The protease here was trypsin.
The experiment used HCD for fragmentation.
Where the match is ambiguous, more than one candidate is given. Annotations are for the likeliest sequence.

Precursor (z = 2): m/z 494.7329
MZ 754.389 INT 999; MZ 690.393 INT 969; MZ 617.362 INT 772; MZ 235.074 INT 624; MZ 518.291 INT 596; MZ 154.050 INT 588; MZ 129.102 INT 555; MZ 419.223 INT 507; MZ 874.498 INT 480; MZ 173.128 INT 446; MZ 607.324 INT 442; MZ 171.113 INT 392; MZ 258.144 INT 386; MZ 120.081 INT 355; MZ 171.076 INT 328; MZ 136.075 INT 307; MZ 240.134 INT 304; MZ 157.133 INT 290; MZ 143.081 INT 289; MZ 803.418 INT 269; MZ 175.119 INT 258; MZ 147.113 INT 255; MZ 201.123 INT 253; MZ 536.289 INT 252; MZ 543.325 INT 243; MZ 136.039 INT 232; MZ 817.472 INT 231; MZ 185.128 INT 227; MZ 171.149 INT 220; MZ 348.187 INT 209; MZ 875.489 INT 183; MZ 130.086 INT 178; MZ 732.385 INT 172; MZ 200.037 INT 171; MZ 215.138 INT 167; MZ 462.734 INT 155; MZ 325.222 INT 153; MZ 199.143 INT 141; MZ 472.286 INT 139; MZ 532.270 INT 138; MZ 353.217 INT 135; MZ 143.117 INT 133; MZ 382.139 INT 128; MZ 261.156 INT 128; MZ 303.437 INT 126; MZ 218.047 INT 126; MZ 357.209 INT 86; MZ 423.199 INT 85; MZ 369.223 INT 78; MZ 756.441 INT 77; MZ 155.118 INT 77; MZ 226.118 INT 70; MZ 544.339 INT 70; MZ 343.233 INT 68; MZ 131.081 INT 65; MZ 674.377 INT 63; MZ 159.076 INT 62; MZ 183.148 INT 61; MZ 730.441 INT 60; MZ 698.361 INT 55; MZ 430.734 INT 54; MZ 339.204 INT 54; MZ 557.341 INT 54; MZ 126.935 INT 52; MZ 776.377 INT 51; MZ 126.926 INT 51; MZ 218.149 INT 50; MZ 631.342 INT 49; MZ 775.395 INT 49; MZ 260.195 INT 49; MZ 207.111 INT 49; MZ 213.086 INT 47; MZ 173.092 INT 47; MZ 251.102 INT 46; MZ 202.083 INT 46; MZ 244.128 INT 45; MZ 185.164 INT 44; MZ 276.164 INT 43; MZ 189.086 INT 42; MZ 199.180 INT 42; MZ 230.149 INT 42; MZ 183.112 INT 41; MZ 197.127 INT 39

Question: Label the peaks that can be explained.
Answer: 120.081 Imm-F, 171.076 b2-CH4SO, 175.119 y1, 235.074 b2, 276.164 y2, 382.139 b3, 423.199 y3, 462.734 parent-CH4SO++, 472.286 y4-CH4SO, 536.289 y4, 543.325 y5-CH4SO, 607.324 y5, 690.393 y6-CH4SO, 754.389 y6

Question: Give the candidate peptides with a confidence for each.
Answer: SM[Oxidation]FALM[Oxidation]TR
Confidence in the match: 99%
Looks chimeric with: LGSIVVASNK, 2+, precursor 494.29. Ions: 147.113 y1, 171.113 b2, 258.144 b3, 261.156 y2, 348.187 y3, 419.223 y4, 518.291 y5, 617.362 y6, 730.441 y7, 817.472 y8, 874.498 y9